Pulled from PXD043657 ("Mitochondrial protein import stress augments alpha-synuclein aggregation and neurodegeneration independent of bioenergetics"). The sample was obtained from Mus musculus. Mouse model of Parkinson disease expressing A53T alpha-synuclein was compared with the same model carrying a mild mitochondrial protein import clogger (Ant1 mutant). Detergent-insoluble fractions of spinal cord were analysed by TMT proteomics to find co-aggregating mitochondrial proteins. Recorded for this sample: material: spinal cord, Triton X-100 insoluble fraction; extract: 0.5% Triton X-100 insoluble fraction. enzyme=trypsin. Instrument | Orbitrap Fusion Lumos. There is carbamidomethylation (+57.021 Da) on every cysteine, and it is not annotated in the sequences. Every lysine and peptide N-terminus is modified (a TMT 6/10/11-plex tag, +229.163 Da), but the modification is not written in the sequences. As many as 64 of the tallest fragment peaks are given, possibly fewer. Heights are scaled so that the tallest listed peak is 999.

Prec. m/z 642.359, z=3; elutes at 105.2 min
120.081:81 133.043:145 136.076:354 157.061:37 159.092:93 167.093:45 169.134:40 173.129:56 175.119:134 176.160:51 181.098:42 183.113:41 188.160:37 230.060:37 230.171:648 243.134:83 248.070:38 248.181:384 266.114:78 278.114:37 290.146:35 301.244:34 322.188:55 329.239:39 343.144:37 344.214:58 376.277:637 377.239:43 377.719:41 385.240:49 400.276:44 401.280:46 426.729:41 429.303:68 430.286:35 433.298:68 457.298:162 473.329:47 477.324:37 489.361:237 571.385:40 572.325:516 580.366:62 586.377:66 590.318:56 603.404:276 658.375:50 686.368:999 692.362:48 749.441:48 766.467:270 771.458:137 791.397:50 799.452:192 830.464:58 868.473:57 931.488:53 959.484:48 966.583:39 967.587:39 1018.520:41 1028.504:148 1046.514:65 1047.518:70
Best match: GGLDNICSIYNLK
Probability correct: 0.99
Modifications: only the fixed ones | Formula: C79[13C]8H143N19[15N]2O25S | Calculated mass: 1924.0494 Da | Explained intensity: 71% | Bonds covered: 11 of 12 | Peptide ends: one end was not made by the enzyme
Fragment annotation: 133.043 immonium C(cam), 136.076 immonium Y, 230.060 int. CS-H2O, 230.171 tag ion, 248.070 int. CS, 278.114 int. YN, 344.214 b2, 376.277 y1, 429.303 a3, 457.298 b3, 489.361 y2, 572.325 b4, 586.377 y3-NH3, 603.404 y3, 658.375 a5, 686.368 b5, 749.441 y4-NH3, 766.467 y4, 771.458 a6, 799.452 b6, 931.488 a7, 959.484 b7, 966.583 y6, 967.587 y6 13C, 1018.520 a8, 1028.504 b8-H2O, 1046.514 b8, 1047.518 b8 13C